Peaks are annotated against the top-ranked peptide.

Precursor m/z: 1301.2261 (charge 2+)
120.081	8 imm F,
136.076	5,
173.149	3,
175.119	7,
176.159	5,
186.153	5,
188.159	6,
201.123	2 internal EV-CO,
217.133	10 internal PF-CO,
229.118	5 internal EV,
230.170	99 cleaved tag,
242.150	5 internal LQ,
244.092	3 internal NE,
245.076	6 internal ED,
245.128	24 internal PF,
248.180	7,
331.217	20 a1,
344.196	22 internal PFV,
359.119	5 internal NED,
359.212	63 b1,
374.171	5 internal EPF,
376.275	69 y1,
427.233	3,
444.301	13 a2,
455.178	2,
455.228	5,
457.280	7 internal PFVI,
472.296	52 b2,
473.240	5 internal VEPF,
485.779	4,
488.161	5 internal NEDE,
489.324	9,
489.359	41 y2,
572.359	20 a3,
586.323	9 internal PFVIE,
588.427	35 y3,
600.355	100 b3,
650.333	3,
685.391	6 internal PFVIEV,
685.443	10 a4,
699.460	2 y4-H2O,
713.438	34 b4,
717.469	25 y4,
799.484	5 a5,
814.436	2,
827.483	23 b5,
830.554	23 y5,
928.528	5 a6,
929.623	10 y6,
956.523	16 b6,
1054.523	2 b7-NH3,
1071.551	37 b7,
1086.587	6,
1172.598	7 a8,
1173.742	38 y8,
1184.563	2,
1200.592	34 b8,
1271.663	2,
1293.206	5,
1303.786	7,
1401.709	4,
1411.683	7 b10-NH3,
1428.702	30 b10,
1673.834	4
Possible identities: {"(tmt)-ELQINEDEVEPFVIEVLK(tmt)": "very high"}
Chemical formula: C113[13C]8H195N23[15N]2O37
Calculated mass: 2600.4355 Da
Precursor error: +0.8 ppm
Intensity explained: 91%
Source protein: Eukaryotic translation initiation factor 3 subunit M (eIF3m, Q7JVI3)
Location: 301-318
Taxon: Drosophila melanogaster
Neutral mass: 2600.438 Da
Order taken from the database: V9-E10, P11-F12

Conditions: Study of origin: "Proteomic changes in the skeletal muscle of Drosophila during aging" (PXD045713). This sample is of Drosophila melanogaster origin. Sample details: run type: fraction series; strain: w1118; material: thorax (skeletal muscle), male; mixed conditions: age 1 week and 8 weeks; fraction: 11. Proteolytic enzyme: trypsin. Data were collected with HCD fragmentation on Orbitrap Fusion.